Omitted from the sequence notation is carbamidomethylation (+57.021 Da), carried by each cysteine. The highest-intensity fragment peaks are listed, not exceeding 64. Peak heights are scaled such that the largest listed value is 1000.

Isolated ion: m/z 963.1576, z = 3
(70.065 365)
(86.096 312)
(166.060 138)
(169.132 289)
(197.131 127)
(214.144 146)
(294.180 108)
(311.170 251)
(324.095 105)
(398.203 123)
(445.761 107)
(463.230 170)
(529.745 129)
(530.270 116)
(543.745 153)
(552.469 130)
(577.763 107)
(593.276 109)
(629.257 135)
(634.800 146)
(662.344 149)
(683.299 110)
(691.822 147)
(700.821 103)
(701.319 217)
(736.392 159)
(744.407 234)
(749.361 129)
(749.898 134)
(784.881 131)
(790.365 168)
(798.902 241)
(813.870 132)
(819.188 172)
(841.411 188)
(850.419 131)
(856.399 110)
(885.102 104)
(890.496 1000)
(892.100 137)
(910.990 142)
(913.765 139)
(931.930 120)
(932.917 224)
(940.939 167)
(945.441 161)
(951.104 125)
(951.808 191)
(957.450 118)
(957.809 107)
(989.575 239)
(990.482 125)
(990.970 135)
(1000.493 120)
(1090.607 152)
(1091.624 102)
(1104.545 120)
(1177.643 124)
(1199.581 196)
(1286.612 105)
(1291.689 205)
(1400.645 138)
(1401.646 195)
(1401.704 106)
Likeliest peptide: YCPHALVNMISNPVNSTVPIASEVFK
Estimated confidence: 0.99
Runners-up: -
Modifications: only the fixed ones
Bonds covered: 16 of 25
Source protein: Malate dehydrogenase (L484_018688, W9S9W9)
Measured neutral mass: 2886.451 Da
Stretches of unproven order: Y1-C2, P3-A5, L6-V7, N8-M9, P19-I20, A21-E23, F25-K26
Ions assigned: P immonium at 70.065; L/I immonium at 86.096; y3++ at 197.131; y2 at 294.180; internal NPV at 311.170; b2 at 324.095; internal SNPV at 398.203; y8++ at 445.761; b9++ at 543.745; b5 at 629.257; b11-H2O++ at 634.800; y6-H2O at 662.344; b12-H2O++ at 691.822; b12++ at 700.821; y14++ at 744.407; b13++ at 749.361; b14-NH3++ at 790.365; b14++ at 798.902; b7 at 841.411; y8 at 890.496; b17-H2O++ at 940.939; y9 at 989.575; b18-H2O++ at 990.482; b18-NH3++ at 990.970; y10 at 1090.607; b20++ at 1104.545; y11 at 1177.643; b10 at 1199.581; b11 at 1286.612; y12 at 1291.689; b12 at 1400.645; b12 M+1 at 1401.646

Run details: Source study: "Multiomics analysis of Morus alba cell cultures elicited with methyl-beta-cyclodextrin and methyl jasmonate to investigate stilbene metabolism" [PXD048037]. The sample was prepared from Morus alba. Experimental condition: material: suspension culture cells; extract: total protein, phenol extraction, tryptic digest; treatment: control (unelicited); time: 72 h. Protein cleavage by trypsin. Mass spectrometer: 6550 iFunnel Q-TOF LC/MS. Fragmentation method: CID.